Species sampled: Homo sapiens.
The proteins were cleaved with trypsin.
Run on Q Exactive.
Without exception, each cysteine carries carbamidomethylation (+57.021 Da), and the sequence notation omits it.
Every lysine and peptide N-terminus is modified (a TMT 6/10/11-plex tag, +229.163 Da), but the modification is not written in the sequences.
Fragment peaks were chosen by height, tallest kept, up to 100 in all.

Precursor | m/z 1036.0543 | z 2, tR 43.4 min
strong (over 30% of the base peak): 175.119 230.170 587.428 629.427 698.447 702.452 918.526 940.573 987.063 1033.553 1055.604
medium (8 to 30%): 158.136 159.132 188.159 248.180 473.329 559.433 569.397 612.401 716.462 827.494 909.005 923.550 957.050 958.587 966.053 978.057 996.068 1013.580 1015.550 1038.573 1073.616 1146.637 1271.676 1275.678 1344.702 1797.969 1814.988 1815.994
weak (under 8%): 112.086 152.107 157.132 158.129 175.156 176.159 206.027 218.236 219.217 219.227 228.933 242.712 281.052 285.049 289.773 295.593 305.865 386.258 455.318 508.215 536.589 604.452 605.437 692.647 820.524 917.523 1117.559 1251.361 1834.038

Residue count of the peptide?
11 residues in total.

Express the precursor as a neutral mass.
2070.094 Da, where the mass equals 2 times (m/z − 1.00728).

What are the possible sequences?
1. KDTDDIES[Phospho]PKR	firm

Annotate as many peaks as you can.
- 175.119: y1
- 629.427: y3
- 587.428: b1
- 702.452: b2
- 918.526: b4
- 1033.553: b5
- 1146.637: b6
- 1275.678: b7
- 612.401: y3-NH3
- 698.447: y4-H3PO4
- 827.494: y5-H3PO4
- 940.573: y6-H3PO4
- 1055.604: y7-H3PO4
- 1271.676: y9-H3PO4
- 1015.550: b5-H2O
- 1344.702: b8-H3PO4
- 559.433: a1
- 987.063: precursor-H3PO4^2
- 455.318: internal PK
- 112.086: imm R-NH3
- 230.170: cleaved tag

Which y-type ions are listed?
y1 and y3.

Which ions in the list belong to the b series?
b1, b2, b4, b5, b6 and b7.

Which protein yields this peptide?
LIM and calponin homology domains-containing protein 1 (LIMCH1, Q9UPQ0), residues 162 to 172.